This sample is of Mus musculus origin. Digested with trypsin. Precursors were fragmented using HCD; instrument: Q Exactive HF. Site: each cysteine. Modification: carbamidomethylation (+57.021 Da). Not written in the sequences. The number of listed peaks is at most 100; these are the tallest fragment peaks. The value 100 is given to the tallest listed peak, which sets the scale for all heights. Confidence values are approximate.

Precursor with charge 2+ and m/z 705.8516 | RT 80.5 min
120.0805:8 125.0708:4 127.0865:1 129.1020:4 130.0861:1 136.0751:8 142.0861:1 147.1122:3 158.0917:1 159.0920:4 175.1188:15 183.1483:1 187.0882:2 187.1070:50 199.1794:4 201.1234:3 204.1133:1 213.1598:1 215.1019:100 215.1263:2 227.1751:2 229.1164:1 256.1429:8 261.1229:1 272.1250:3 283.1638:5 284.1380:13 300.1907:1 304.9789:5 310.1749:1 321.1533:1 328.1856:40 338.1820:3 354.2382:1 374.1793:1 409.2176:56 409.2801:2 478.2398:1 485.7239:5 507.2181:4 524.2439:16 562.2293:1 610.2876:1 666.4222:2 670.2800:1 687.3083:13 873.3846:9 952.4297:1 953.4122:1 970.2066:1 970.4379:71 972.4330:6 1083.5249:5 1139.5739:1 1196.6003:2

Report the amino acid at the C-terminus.
R = arginine.

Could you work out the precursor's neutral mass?
Mass (neutral) 1409.689 Da, computed as (m/z − 1.00728) × 2.

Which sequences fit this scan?
DVLLPWYN(+0.98)AYR - 0.99

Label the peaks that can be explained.
136.0751 is imm. Y, 158.0917 is y1-17, 159.0920 is imm. W, 175.1188 is y1, 187.1070 is a2, 199.1794 is internal-LL-28, 213.1598 is internal-VL, 215.1019 is b2, 227.1751 is internal-LL, 256.1429 is internal-PW-28, 284.1380 is internal-PW, 300.1907 is a3, 310.1749 is b3-18, 321.1533 is y2-17, 328.1856 is b3, 338.1820 is y2, 409.2176 is y3, 485.7239 is y7(2+), 507.2181 is y4-17, 524.2439 is y4, 562.2293 is internal-PWYN(+0.98), 670.2800 is y5-17, 687.3083 is y5, 873.3846 is y6, 953.4122 is y7-17, 970.4379 is y7, 1083.5249 is y8, 1196.6003 is y9

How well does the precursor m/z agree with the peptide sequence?
The error is -6.6 ppm, given a calculated m/z of 705.8563.